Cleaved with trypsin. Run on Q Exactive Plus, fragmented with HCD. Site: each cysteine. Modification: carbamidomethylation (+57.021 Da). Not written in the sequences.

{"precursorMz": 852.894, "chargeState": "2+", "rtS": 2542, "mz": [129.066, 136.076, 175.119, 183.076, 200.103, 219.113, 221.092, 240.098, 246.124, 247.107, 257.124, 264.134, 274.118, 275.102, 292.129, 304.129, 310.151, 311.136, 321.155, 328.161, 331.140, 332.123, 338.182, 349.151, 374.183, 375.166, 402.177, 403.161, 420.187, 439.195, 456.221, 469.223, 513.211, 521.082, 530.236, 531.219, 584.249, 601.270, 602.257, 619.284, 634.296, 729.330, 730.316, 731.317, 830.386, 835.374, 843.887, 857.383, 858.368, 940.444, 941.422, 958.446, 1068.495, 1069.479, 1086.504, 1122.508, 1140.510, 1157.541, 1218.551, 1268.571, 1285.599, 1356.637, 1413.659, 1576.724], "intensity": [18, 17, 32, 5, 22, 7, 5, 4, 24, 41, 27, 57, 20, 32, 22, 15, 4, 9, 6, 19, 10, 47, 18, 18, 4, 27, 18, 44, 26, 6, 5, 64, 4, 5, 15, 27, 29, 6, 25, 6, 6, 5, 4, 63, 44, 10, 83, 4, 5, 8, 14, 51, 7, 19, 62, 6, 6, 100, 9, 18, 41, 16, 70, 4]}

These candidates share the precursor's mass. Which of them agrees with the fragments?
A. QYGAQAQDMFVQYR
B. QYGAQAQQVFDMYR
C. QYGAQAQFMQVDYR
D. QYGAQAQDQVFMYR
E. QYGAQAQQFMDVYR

QYGAQAQQVFDMYR, choice B. b and y ions matched: 13 for A, 17 for B, 13 for C, 14 for D and 14 for E.

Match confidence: 99%
Assignments: y1 +R at 175.119 | y2 +Y at 338.182 | y3 +M at 469.223 | y4 +D at 584.249 | y5 +F at 731.317 | y6 +V at 830.386 | y7 +Q at 958.446 | y8 +Q at 1086.504 | y9 +A at 1157.541 | y10 +Q at 1285.599 | y11 +A at 1356.637 | y12 +G at 1413.659 | y13 +Y at 1576.724 | b2 +QY at 292.129 | b3 +G at 349.151 | b4 +A at 420.187 | b6 +QA at 619.284 | y7-17 at 941.422 | y8-18 at 1068.495 | y8-17 at 1069.479 | y9-17 at 1140.510 | y10-17 at 1268.571 | y10-18^2 at 634.296 | b2-18 at 274.118 | b2-17 at 275.102 | b3-18 at 331.140 | b3-17 at 332.123 | b4-18 at 402.177 | b4-17 at 403.161 | b5-18 at 530.236 | b5-17 at 531.219 | b6-18 at 601.270 | b6-17 at 602.257 | b7-18 at 729.330 | b7-17 at 730.316 | b8-18 at 857.383 | b8-17 at 858.368 | b11-18 at 1218.551 | a2 at 264.134 | a3 at 321.155 | precursor-18^2 at 843.887 | internal GA at 129.066 | internal AQ at 200.103 | internal YG at 221.092 | internal QQ at 257.124 | internal QAQ at 328.161 | internal QAQQ at 456.221 | immonium Y at 136.076